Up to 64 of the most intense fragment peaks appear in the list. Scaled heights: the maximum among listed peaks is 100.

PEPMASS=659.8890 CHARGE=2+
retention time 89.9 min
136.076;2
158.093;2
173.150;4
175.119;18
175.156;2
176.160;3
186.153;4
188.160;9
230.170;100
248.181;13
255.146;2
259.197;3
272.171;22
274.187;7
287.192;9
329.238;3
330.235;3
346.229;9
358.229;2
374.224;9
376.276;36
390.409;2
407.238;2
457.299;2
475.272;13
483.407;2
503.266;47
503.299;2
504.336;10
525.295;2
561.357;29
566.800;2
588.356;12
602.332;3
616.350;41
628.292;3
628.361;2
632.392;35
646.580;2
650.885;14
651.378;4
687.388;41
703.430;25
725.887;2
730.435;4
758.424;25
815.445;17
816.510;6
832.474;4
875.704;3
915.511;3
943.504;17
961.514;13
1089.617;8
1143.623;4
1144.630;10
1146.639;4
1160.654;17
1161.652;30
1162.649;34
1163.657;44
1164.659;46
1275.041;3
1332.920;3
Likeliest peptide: (tmt)-GSQ(deam)LAAGQK(tmt)
How sure: firm, 99%
Mods: a TMT 6/10/11-plex tag on the N-terminus, deamidation on Q3 and a TMT 6/10/11-plex tag on K9; Error: -1.8 ppm; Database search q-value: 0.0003; From protein: Antigen peptide transporter 2 (TAP2, Q03519); Taxon: Homo sapiens
Peak labels: 376.276 [y1], 504.336 [y2], 561.357 [y3], 632.392 [y4], 703.430 [y5], 816.510 [y6], 287.192 [b1], 374.224 [b2], 503.266 [b3], 616.350 [b4], 687.388 [b5], 758.424 [b6], 815.445 [b7], 943.504 [b8], 259.197 [a1], 346.229 [a2], 475.272 [a3], 588.356 [a4], 915.511 [a8], 650.885 [p-H2O^2], 651.378 [p-NH3^2], 230.170 [tag ion]

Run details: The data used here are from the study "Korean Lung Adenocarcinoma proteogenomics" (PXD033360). Species sampled: Homo sapiens. Conditions of this sample: material: lung tissue; clinical group: never-smoker lung adenocarcinoma without EGFR or ALK alteration; extract: tryptic peptides, high-pH reversed-phase fraction, global proteome; fraction: 10. For digestion, trypsin was used. Fragmentation: HCD; instrument: Q Exactive.